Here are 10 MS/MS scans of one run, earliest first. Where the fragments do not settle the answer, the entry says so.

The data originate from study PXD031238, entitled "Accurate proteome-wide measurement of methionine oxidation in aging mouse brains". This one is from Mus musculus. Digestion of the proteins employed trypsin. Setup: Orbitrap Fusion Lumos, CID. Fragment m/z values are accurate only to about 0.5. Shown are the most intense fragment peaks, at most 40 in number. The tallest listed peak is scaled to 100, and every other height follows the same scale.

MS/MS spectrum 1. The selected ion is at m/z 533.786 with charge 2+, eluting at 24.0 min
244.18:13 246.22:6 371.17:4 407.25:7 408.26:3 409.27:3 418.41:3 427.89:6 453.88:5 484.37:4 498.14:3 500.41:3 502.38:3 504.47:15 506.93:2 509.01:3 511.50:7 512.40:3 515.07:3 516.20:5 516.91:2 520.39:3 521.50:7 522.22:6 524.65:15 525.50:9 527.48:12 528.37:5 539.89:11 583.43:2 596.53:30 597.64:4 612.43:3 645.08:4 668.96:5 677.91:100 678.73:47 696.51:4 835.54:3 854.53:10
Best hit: VLNQQLTNH (prob. 0.95)
Explained intensity: 10%
Residues the ladder does not order: V1-L2, N3-Q4, T7-H9
Peak identities: {"371.17": "y3", "612.43": "y5", "854.53": "y7", "583.43": "b5", "696.51": "b6", "524.65": "precursor-H2O^2"}

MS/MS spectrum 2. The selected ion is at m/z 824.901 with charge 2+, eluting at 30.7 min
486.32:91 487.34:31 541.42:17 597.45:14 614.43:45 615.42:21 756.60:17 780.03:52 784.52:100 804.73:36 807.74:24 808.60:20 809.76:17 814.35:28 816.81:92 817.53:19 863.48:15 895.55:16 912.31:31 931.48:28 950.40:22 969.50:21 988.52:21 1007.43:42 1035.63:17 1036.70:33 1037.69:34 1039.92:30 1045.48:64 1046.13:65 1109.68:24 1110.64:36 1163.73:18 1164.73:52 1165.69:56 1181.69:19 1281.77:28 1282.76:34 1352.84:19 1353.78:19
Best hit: ALLATASQC[+47.9847]QQPAGNK (prob. 0.25)
Peak identities: {"486.32": "y5", "614.43": "y6", "541.42": "b6", "756.60": "b8", "1035.63": "b10", "1163.73": "b11", "597.45": "y6-NH3", "487.34": "y5+i", "615.42": "y6+i"}

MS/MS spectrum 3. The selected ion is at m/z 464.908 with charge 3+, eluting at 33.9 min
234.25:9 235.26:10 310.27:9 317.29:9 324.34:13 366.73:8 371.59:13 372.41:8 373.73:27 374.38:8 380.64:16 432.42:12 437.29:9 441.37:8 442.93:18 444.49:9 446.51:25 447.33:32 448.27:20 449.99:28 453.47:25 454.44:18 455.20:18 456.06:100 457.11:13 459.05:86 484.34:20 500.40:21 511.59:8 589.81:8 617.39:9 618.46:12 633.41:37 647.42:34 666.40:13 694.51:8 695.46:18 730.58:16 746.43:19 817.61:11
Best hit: KVNTGFLM(ox)SSYK via the M+2 peak (prob. 0.95)
Explained intensity: 18%
Source protein: Arpin (Arpin, Q9D0A3)
Residues: 90-101
Residues the ladder does not order: K1-G5, Y11-K12
Peak identities: {"310.27": "y2", "484.34": "y4", "446.51": "y7^2", "500.40": "b5", "647.42": "b6", "380.64": "b7^2", "324.34": "b6^2 or b3-H2O"}

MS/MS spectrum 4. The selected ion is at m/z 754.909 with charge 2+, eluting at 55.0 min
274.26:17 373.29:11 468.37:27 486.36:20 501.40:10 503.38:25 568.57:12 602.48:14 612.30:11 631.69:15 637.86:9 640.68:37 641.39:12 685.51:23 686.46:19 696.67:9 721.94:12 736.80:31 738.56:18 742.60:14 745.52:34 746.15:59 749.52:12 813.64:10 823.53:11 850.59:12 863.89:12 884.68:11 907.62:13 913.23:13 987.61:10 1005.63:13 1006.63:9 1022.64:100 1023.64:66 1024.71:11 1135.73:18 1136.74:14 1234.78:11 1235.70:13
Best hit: YALM(ox)GAAAQLGGIVR via the M+2 peak (prob. 0.40)
Peak identities: {"274.26": "y2", "501.40": "y5", "742.60": "y7", "813.64": "y8", "884.68": "y9"}

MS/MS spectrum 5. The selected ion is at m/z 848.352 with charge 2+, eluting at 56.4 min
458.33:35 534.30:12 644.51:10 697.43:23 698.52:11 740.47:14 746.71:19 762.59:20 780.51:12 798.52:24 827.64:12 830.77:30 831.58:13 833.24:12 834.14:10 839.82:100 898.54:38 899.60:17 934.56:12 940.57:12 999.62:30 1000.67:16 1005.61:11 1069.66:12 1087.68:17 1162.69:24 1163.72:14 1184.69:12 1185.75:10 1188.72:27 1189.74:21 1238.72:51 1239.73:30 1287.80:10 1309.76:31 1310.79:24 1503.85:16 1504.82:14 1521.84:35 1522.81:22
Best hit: GTDIM[+15.9949]YTGTLDC[+47.9847]WR (prob. 0.35)
Peak identities: {"740.47": "y5", "898.54": "y7", "999.62": "y8", "1162.69": "y9", "1309.76": "y10", "534.30": "b5", "697.43": "b6", "798.52": "b7", "1069.66": "b10", "1184.69": "b11", "1521.84": "b13", "780.51": "b7-H2O", "839.82": "precursor-H2O^2", "698.52": "b6+i", "899.60": "y7+i", "1000.67": "y8+i", "1163.72": "y9+i", "1185.75": "b11+i", "1310.79": "y10+i", "1522.81": "b13+i"}

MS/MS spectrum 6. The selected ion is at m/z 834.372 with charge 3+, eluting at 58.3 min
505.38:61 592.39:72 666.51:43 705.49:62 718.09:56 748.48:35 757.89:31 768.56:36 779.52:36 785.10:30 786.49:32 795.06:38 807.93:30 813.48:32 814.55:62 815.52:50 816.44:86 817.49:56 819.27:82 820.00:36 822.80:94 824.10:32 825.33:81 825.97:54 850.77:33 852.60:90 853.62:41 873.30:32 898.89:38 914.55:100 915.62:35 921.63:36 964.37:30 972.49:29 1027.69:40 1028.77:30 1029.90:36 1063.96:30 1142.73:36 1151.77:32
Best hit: AEGSDVANAVLDGADC[+47.9847]IM[+15.9949]LSGETAK (prob. 0.35)
Peak identities: {"505.38": "y5", "592.39": "y6", "705.49": "y7", "852.60": "y8", "914.55": "b10", "898.89": "b18^2", "1027.69": "b21^2 or b11", "1142.73": "b23^2 or b12", "853.62": "y8+i", "915.62": "b10+i"}

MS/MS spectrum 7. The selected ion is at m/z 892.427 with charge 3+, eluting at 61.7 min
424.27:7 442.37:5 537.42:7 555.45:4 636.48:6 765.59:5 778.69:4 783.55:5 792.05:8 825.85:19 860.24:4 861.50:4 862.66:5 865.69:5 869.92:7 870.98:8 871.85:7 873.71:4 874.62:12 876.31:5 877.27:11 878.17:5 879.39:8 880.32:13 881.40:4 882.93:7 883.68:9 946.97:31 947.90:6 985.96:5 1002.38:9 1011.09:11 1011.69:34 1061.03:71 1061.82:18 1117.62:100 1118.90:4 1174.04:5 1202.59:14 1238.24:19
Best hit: TVAGIIVEPIQSEGGDN(deam)HASDDFFR (prob. 0.30); TVAGIIVEPIQ(deam)SEGGDNHASDDFFR (prob. 0.10)
The site of the modification is ambiguous.
Peak identities, assuming the first: {"946.97": "y17^2", "1011.69": "y18^2", "1061.03": "y19^2", "1117.62": "y20^2", "1174.04": "y21^2", "1202.59": "y22^2", "1238.24": "y23^2", "825.85": "y23^3", "442.37": "b5", "783.55": "b8", "880.32": "b9", "1002.38": "y18-H2O^2", "424.27": "b5-H2O", "537.42": "b6-H2O", "636.48": "b7-H2O", "765.59": "b8-H2O", "881.40": "b9+i"}

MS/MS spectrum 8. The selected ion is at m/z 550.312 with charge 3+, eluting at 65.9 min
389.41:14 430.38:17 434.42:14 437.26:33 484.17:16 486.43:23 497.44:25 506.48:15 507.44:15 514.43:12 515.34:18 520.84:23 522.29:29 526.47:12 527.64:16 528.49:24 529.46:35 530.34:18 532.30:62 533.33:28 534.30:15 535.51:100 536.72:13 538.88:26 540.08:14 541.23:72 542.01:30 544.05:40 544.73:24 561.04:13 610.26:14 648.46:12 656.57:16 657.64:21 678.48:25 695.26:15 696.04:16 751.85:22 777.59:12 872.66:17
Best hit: KLWDISEVM(ox)VGILK via the M+2 peak (prob. 0.60)
Peak identities: {"430.38": "y4", "529.46": "y5", "656.57": "b5", "872.66": "b7", "486.43": "b8^2", "544.05": "precursor-H2O^3"}

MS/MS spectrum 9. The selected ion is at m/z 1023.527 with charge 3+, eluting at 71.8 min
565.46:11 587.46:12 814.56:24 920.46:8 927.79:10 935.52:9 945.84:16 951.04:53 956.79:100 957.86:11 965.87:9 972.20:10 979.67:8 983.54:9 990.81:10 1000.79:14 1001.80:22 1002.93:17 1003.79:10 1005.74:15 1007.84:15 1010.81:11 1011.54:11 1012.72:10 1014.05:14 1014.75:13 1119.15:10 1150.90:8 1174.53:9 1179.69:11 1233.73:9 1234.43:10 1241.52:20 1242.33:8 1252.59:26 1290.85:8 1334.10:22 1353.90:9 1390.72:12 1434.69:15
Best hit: TVPPAVPGVTFLSGGQ(deam)SEEEASLNLNAINR (prob. 0.45); TVPPAVPGVTFLSGGQSEEEASLNLNAINR via the M+1 peak (prob. 0.35)
Deamidation and a 13C precursor both add about 1 Da.
Peak identities, assuming the first: {"587.46": "y5", "814.56": "y7", "1014.75": "y9", "945.84": "y18^2", "1252.59": "y24^2", "1434.69": "y28^2", "565.46": "b6", "1179.69": "b12", "1390.72": "b28^2", "983.54": "b20-H2O^2", "1119.15": "b23-H2O^2"}

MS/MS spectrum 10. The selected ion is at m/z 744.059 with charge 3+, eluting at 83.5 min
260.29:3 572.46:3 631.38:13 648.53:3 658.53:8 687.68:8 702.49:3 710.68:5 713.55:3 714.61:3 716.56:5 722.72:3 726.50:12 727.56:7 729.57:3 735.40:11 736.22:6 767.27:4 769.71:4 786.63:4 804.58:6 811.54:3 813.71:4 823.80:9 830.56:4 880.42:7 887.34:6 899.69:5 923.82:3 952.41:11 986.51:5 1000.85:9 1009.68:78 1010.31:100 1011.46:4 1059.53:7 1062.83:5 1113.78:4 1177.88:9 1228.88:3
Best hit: LVDGSLLTLDTYLGQFPDIK with a sodium ion in place of a proton (+21.982 Da) (unlocalised) (prob. 0.90)
Peak identities: {"260.29": "y2", "804.58": "y7", "716.56": "y12^2", "823.80": "y14^2", "923.82": "y16^2", "952.41": "y17^2", "1009.68": "y18^2", "648.53": "b12-H2O^2", "1000.85": "y18-H2O^2 or y18-NH3^2"}